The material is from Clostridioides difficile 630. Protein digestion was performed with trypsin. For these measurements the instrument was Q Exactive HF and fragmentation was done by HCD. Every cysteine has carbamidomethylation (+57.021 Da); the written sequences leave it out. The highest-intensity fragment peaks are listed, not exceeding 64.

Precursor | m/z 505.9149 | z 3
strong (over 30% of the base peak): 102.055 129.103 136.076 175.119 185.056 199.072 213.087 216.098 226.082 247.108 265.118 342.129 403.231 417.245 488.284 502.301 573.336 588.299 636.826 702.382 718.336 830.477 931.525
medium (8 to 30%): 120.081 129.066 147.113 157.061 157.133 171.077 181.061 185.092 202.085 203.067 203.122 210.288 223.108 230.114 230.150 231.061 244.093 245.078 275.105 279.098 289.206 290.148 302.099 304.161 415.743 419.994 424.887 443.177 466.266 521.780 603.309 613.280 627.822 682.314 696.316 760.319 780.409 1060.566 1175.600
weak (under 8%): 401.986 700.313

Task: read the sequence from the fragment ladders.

The precursor ion (m/z 505.9149, charge 3+) has a neutral mass of 1514.723 Da.

y-ion series, C-terminus onward, starting at 19.018 (water plus a proton):
y1 175.119: +156.101 = R
y2 290.148: +115.029 = possibly D
y3 403.231: +113.083 = L/I
y4 502.301: +99.070 = V
y5 573.336: +71.035 = A
y6 702.382: +129.046 = E
y7 830.477: +128.095 = K
y8 931.525: +101.048 = T
y9 1060.566: +129.041 = E
y10 1175.600: +115.034 = D
MH+ - last y ion: 340.13 = a stretch that the mass alone does not identify

What the steps support is <gap 340.13>DETKEAVL<gap 115.029>R; they leave the rest open. L stands for leucine or isoleucine, which have the same mass.

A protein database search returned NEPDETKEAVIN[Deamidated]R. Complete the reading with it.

NEP accounts for the 340.13 gap (calc. 340.138).
N[Deamidated] accounts for the 115.029 gap (calc. 115.027).
Total: 1514.721 Da calculated, 1514.723 Da from the precursor.

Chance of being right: 0.99
Peak annotations: {"immonium E": 102.055, "y(1)": 175.119, "internal PD-CO": 185.092, "internal PD": 213.087, "a(2)": 216.098, "b(2)-H2O": 226.082, "internal TK": 230.150, "b(2)": 244.093, "internal DE": 245.078, "y(2)": 290.148, "internal EPD": 342.129, "y(3)": 403.231, "y(7)++": 415.743, "y(11)+++": 424.887, "internal PDET": 443.177, "y(8)++": 466.266, "y(4)": 502.301, "y(9)-H2O++": 521.780, "y(5)": 573.336, "y(10)++": 588.299, "y(11)-H2O++": 627.822, "y(11)++": 636.826, "internal PDETKE": 700.313, "y(6)": 702.382, "y(7)": 830.477, "y(8)": 931.525, "y(9)": 1060.566, "y(10)": 1175.600}